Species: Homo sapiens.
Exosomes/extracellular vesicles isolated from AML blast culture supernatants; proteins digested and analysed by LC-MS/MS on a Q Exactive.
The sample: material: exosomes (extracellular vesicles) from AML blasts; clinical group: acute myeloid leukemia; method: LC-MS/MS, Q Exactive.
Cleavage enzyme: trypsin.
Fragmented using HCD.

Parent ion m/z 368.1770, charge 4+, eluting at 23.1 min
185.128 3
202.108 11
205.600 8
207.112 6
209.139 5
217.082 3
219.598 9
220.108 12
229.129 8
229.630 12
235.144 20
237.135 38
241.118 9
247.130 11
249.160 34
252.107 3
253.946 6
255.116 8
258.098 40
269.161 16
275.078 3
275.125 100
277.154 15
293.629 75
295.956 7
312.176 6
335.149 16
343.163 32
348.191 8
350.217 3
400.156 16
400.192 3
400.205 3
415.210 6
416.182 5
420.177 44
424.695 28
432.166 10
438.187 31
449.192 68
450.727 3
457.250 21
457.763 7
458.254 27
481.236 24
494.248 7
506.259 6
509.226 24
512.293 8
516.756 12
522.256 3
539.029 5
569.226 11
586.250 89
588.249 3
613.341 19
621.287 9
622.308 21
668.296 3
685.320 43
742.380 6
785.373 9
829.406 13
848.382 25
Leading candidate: HHYALYVHNC[Carbamidomethyl]R
Probability: 99%
Formula: C65H92N22O16S
Monoisotopic mass: 1468.6782 Da
Precursor error: +0.4 ppm
Protein: Calsyntenin-2 (CLSTN2, Q9H4D0)
Position in protein: 412-422
Precursor neutral mass: 1468.679 Da
Annotated peaks:
  185.128 internal AL
  209.139 internal VH-CO
  219.598 b3(2+)
  237.135 internal VH
  247.130 a2
  249.160 internal LY-CO
  252.107 internal HN
  255.116 b4(2+)
  275.078 internal NC[Carbamidomethyl]
  275.125 b2
  277.154 internal LY
  293.629 y4(2+)
  335.149 y2
  343.163 y5(2+)
  348.191 internal YAL
  416.182 y6-NH3(2+)
  420.177 b3-H2O
  424.695 y6(2+)
  432.166 y3-NH3
  438.187 b3
  449.192 y3
  481.236 y7(2+)
  509.226 b4
  516.756 y8(2+)
  569.226 y4-NH3
  586.250 y4
  622.308 b5
  668.296 y5-NH3
  685.320 y5
  785.373 b6
  848.382 y6